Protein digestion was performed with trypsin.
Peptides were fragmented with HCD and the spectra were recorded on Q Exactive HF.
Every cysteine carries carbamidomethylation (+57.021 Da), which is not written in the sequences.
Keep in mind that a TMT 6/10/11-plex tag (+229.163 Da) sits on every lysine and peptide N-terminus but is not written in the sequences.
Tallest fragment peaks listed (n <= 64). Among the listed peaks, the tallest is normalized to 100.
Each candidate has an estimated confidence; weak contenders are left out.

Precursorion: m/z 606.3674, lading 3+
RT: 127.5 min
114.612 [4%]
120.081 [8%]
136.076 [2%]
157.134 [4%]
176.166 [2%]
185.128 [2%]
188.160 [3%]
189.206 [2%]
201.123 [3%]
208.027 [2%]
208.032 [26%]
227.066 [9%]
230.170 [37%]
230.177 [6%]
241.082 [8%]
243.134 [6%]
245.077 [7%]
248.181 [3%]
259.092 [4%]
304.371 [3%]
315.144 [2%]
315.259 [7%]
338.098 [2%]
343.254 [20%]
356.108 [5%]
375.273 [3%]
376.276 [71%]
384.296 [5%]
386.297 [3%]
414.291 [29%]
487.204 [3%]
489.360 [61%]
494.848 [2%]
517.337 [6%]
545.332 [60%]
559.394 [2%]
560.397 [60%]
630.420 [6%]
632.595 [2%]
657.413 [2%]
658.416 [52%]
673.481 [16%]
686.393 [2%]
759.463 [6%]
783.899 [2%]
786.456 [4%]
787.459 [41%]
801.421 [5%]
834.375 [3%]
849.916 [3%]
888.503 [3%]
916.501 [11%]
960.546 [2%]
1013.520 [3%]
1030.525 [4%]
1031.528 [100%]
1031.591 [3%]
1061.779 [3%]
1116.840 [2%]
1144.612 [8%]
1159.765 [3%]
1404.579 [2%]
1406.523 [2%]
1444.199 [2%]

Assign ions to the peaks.
mz,ion
376.276,y1 +K
489.360,y2 +L
560.397,y3 +A
673.481,y4 +L
343.254,b1 +L
414.291,b2 +A
545.332,b3 +M
658.416,b4 +L
787.459,b5 +E
916.501,b6 +E
1031.528,b7 +D
1144.612,b8 +L
1013.520,b7-H2O
315.259,a1
386.297,a2
517.337,a3
630.420,a4
759.463,a5
888.503,a6
157.134,int(LA-CO)
185.128,int(LA)
227.066,int(ED-H2O)
241.082,int(EE-H2O)
243.134,int(LE)
245.077,int(ED)
259.092,int(EE)
487.204,int(LEED)
230.170,cleaved tag

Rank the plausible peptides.
LAMLEEDLLALK, 99%